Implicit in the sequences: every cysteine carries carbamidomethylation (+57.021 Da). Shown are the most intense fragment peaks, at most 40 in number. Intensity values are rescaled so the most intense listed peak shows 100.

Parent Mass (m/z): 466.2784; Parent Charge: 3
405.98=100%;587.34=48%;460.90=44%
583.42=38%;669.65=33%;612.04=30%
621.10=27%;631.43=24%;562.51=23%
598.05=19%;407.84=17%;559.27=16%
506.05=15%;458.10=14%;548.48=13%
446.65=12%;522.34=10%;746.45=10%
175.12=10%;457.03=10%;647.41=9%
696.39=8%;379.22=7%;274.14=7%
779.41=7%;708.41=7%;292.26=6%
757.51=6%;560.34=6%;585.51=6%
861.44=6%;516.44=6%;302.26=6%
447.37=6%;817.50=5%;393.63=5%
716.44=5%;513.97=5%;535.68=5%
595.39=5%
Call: RAVMEARPIVVR
How sure: near certain, 99%
Formula: C60H109N21O15S
Calculated monoisotopic mass: 1395.8133 Da
Share of listed intensity explained: 53%
Bonds covered: 7 of 11
Neutral mass: 1395.813 Da
Order not shown by the fragments: M4-E5, A6-R7, P8-V10
Assigned peaks: 405.98 y7++, 587.34 b5+, 583.42 y5+, 612.04 b11++ or y11-H2O++, 621.10 y11++, 562.51 b10++, 407.84 b7++, 559.27 a5+, 175.12 y1+, 274.14 y2+, 292.26 y5++, 585.51 y10++, 447.37 b8-H2O++, 535.68 y9++

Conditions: Conditions of this sample: run type: fraction series; organism: Candidatus Nanohaloarchaeum antarcticus with Halorubrum lacusprofundi (enrichment co-culture); material: cells (whole cell protein extract); extract: SDS-PAGE gel slice, in-gel trypsin digest; fraction: gel slice 95-175 kDa. Digested with trypsin. Run on Orbitrap Fusion Lumos. Fragments were measured at unit resolution, so match them within 0.5 m/z.